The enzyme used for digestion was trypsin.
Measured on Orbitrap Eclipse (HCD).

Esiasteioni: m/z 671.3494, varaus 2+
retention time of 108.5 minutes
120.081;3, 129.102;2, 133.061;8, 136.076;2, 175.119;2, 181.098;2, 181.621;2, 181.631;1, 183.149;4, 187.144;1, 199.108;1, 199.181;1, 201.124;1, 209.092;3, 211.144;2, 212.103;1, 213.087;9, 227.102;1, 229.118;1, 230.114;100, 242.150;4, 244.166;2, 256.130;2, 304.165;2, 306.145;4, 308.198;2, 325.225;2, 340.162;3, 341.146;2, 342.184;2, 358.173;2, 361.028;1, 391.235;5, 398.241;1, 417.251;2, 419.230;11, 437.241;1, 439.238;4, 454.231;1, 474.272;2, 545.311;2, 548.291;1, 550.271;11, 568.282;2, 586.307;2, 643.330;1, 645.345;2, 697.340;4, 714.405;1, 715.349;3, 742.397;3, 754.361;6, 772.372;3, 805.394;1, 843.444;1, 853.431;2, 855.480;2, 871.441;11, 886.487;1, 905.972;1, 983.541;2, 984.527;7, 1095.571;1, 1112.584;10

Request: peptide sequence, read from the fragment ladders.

Converting the precursor at m/z 671.3494 (2+) to neutral mass gives 1340.684 Da.

From a start of water plus a proton (19.018), the y ions read from the C-terminal end:
y1 133.061: +114.043 = N
y2 230.114: +97.053 = P
y3 358.173: +128.059 = Q
MH+ minus the last y ion: 983.52 = an open gap

b series (read from the N-terminus; start 1.007, a proton):
b2 227.102: +226.095 = a gap (could be E + P, in either order)
b4 437.241: +210.139 = a gap (could be L/I + P, in either order)
b5 568.282: +131.041 = M
b6 715.349: +147.067 = F
b7 772.372: +57.023 = G
b8 871.441: +99.069 = V
b9 984.527: +113.086 = L/I
b10 1112.584: +128.057 = Q
From the last b ion to the whole peptide (MH+ - H2O): 211.10 = a gap (could be N + P, in either order)

Partial sequence: <226.095><210.139>MFGVLQPN. I and L are not distinguished.

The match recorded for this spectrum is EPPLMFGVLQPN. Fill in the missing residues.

EP weighs 226.095, for the gap of 226.095.
PL weighs 210.137, for the gap of 210.139.
Peptide mass: 1340.680 Da (calculated).

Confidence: 0.99
Annotated peaks: [(133.06, "y1"), (230.11, "y2"), (358.17, "y3"), (227.10, "b2"), (437.24, "b4"), (568.28, "b5"), (715.35, "b6"), (772.37, "b7"), (871.44, "b8"), (984.53, "b9"), (1112.58, "b10"), (212.10, "y2-H2O"), (213.09, "y2-NH3"), (340.16, "y3-H2O"), (341.15, "y3-NH3"), (454.23, "y4-NH3"), (209.09, "b2-H2O"), (306.15, "b3-H2O"), (419.23, "b4-H2O"), (550.27, "b5-H2O"), (697.34, "b6-H2O"), (754.36, "b7-H2O"), (853.43, "b8-H2O"), (199.11, "a2"), (843.44, "a8"), (183.15, "PL-CO internal"), (211.14, "PL internal"), (242.15, "LQ internal"), (304.17, "FGV internal"), (308.20, "PPL internal"), (342.18, "PLM internal"), (398.24, "GVLQ internal"), (417.25, "FGVL internal"), (439.24, "PPLM internal"), (586.31, "PPLMF internal"), (643.33, "PPLMFG internal"), (645.35, "PLMFGV internal"), (120.08, "Imm-F")]